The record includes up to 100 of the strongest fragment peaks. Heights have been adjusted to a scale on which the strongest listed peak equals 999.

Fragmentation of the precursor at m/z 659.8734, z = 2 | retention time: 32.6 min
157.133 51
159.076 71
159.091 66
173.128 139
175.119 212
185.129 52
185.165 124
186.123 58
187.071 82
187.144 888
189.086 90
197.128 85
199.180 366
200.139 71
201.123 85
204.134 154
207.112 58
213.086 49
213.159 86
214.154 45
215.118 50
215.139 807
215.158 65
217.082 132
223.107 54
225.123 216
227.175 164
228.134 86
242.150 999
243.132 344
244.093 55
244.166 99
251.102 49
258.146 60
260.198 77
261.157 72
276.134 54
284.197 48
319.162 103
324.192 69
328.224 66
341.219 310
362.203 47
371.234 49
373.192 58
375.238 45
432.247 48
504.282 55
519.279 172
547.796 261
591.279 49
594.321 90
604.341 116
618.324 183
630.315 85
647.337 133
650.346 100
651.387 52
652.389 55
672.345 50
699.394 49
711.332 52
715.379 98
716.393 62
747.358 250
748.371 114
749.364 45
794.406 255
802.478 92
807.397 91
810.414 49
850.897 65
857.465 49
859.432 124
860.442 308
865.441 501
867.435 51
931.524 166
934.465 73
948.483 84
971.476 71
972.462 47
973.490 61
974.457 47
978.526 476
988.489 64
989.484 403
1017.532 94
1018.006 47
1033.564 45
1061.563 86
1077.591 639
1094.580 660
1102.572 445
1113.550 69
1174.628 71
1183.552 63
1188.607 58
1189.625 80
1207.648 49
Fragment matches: y2 204.13, y3 319.16, y4 432.25, y5 519.28, y6 647.34, y7 794.41, y8 865.44, y9 978.53, y10 1077.59, b2 242.15, b3 341.22, y2-18 186.12, y6-17 630.32, y11-18^2 594.32, b2-17 225.12, b3-17 324.19, a2 214.15, VIA internal 284.20
Top candidate: IQVIAFQSLDGK, probability 0.99
Modifications: none
Monoisotopic mass: 1317.7293 Da
Mass error: +2.3 ppm
Source protein: Uncharacterized protein LOC104243764 (LOC104243764, A0A1U7Y5S4)
Residues: 141-152
Precursor neutral mass: 1317.732 Da
Likely interfering peptide: TIIELENELSR, 2+, precursor 658.86. Ions: y1 175.12, b2 215.14, b3 328.22, y3 375.24, y4 504.28, y5 618.32, b6 699.39, y6 747.36, y7 860.44, y8 989.48, y9 1102.57

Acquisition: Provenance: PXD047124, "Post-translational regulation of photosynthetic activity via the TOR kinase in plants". Taxon: Nicotiana benthamiana. Protein digestion was performed with trypsin. The spectra come from Q Exactive, and fragmentation was by HCD.